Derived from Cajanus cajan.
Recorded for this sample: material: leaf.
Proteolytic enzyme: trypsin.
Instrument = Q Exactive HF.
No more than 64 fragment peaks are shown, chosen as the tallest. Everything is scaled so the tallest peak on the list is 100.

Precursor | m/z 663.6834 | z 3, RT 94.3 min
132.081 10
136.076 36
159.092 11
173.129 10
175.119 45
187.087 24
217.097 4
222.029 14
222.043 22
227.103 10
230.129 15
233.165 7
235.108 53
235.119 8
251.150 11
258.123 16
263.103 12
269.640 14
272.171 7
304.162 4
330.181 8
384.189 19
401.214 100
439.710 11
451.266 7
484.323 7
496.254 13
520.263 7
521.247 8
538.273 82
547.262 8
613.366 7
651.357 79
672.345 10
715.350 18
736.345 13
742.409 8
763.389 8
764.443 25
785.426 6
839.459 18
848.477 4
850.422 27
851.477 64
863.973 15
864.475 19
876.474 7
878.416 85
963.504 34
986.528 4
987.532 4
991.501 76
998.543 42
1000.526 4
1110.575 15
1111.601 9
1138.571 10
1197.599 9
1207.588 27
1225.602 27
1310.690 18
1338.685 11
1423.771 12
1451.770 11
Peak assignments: y1 at 175.119, y2 at 304.162, y3 at 401.214, y4 at 538.273, y4^2+ at 269.640, y5 at 651.357, y6 at 764.443, y7 at 851.477, y8 at 998.543, y15^2+ at 863.973, b2 at 263.103, b5 at 547.262, b7 at 715.350, b8 at 878.416, b8^2+ at 439.710, b9 at 991.501, b9^2+ at 496.254, b10 at 1138.571, b11 at 1225.602, b12 at 1338.685, b13 at 1451.770, y3-NH3 at 384.189, y4-H2O at 520.263, y4-NH3 at 521.247, b11-H2O at 1207.588, a2 at 235.108, a8 at 850.422, a9 at 963.504, a10 at 1110.575, a11 at 1197.599, a12 at 1310.690, a13 at 1423.771, internal PE at 227.103, internal HP at 235.119, internal LH at 251.150, internal SILH at 451.266, imm(Y) at 136.076, y15^2+ isotope at 864.475
Interpretation: DFGARPAYLFSILHPER
Confidence: 99%
Modifications: none; Chemical formula: C93H137N25O24; Monoisotopic mass: 1988.0268 Da; Explained intensity: 81%; Bonds covered: 12 of 16; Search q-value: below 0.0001; Source protein: Epoxide hydrolase 2 (KK1_024880, A0A151SEP2); Position in protein: 102-118